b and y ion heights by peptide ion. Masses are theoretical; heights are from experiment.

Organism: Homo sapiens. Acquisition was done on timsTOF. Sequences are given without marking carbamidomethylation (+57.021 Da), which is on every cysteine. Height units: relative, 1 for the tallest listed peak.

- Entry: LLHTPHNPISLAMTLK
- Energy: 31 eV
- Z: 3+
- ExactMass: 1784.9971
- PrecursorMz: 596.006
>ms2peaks
[361.24, 0.69] [y3],[455.75, 0.56] [b8++],[487.29, 0.91] [y9++],[512.29, 0.62] [b9++],[562.33, 0.52] [b5]
[563.32, 1.00] [y5],[612.35, 0.59] [b11++],[612.84, 0.81] [y11++],[661.37, 0.35] [y12++],[699.39, 0.25] [b6]
[763.44, 0.81] [y7],[780.42, 0.59] [y14++],[813.44, 0.59] [b7],[876.52, 0.69] [y8],[973.58, 0.43] [y9]
[1087.62, 0.42] [y10]
//

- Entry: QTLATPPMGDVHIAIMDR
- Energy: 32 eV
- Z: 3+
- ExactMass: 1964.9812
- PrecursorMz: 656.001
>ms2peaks
[477.76, 0.54] [y8++],[563.79, 0.67] [y10++],[605.31, 0.24] [y5],[629.31, 0.80] [y11++],[677.83, 0.45] [y12++]
[709.39, 0.54] [b7],[773.41, 0.26] [b15++],[812.40, 0.35] [y15++],[896.44, 0.32] [b17++],[897.45, 0.32] [b9]
[954.52, 0.38] [y8],[1012.48, 1.00] [b10],[1354.66, 0.35] [y12]
//

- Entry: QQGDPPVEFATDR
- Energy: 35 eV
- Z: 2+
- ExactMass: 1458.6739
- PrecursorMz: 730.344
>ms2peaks
[257.12, 1.00] [b2],[391.19, 0.32] [y3],[429.17, 0.46] [b4],[462.23, 0.42] [y4],[526.23, 0.29] [b5]
[609.30, 0.61] [y5],[623.28, 0.23] [b6],[722.35, 0.70] [b7],[738.34, 0.39] [y6],[837.41, 0.47] [y7]
[851.39, 0.53] [b8],[934.46, 0.19] [y8],[1031.52, 0.66] [y9],[1203.56, 0.75] [y11]
//

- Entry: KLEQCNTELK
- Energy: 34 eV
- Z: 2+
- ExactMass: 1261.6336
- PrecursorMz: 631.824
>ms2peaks
[260.20, 1.00] [y2],[371.23, 0.39] [b3],[389.24, 0.24] [y3],[490.29, 0.23] [y4],[499.29, 0.29] [b4]
[604.33, 0.22] [y5],[764.36, 0.24] [y6],[773.36, 0.19] [b6],[874.41, 0.20] [b7],[892.42, 0.15] [y7]
[1003.45, 0.22] [b8],[1021.46, 0.37] [y8],[1116.54, 0.24] [b9],[1134.55, 0.32] [y9]
//

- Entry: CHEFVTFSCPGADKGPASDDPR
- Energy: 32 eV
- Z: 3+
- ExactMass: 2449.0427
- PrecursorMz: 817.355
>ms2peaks
[272.17, 0.54] [y2],[641.80, 1.00] [y13++],[673.28, 0.55] [b5],[765.34, 0.90] [y15++],[814.37, 0.39] [y8]
[921.39, 0.41] [b7],[1032.43, 0.47] [b19++],[1057.49, 0.27] [y10],[1089.95, 0.67] [b20++]
//

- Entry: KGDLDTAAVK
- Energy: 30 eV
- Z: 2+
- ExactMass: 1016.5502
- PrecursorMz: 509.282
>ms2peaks
[246.18, 0.59] [y2],[301.15, 0.94] [b3],[388.26, 0.97] [y4],[414.23, 0.37] [b4],[529.26, 0.75] [b5]
[604.33, 0.40] [y6],[630.31, 0.45] [b6],[701.35, 0.51] [b7],[717.41, 1.00] [y7],[772.38, 0.38] [b8]
[832.44, 0.77] [y8],[871.45, 0.71] [b9],[889.46, 0.59] [y9]
//

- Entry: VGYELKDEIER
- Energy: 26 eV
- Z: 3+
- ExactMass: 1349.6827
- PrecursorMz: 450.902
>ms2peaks
[395.21, 0.32] [y6++],[417.25, 0.14] [y3],[451.75, 0.33] [y7++],[516.27, 0.54] [y8++],[546.29, 0.24] [y4]
[597.80, 0.10] [y9++],[626.31, 1.00] [y10++],[661.32, 0.39] [y5],[789.41, 0.39] [y6],[902.49, 0.17] [y7]
[1031.54, 0.27] [y8]
//

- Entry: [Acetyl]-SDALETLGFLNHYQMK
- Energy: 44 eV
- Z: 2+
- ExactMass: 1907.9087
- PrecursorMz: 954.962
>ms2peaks
[245.08, 0.41] [b2],[278.15, 0.41] [y2],[316.11, 0.43] [b3],[406.21, 0.62] [y3],[429.20, 0.48] [b4]
[558.24, 1.00] [b5],[569.28, 0.62] [y4],[659.29, 0.50] [b6],[706.33, 0.48] [y5],[772.37, 0.26] [b7]
[820.38, 0.51] [y6],[829.39, 0.48] [b8],[933.46, 0.38] [y7],[976.46, 0.31] [b9],[1080.53, 0.28] [y8]
[1137.55, 0.23] [y9],[1250.64, 0.23] [y10],[1340.65, 0.33] [b12],[1351.68, 0.36] [y11],[1480.73, 0.37] [y12]
[1503.71, 0.27] [b13],[1593.81, 0.35] [y13]
//

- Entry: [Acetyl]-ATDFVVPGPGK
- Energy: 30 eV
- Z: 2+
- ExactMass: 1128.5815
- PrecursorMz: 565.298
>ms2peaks
[301.19, 0.48] [y3],[330.13, 0.68] [b3],[455.26, 1.00] [y5],[477.20, 0.68] [b4],[554.33, 0.44] [y6]
[576.27, 0.30] [b5],[653.40, 0.50] [y7],[800.47, 0.47] [y8],[915.49, 0.33] [y9]
//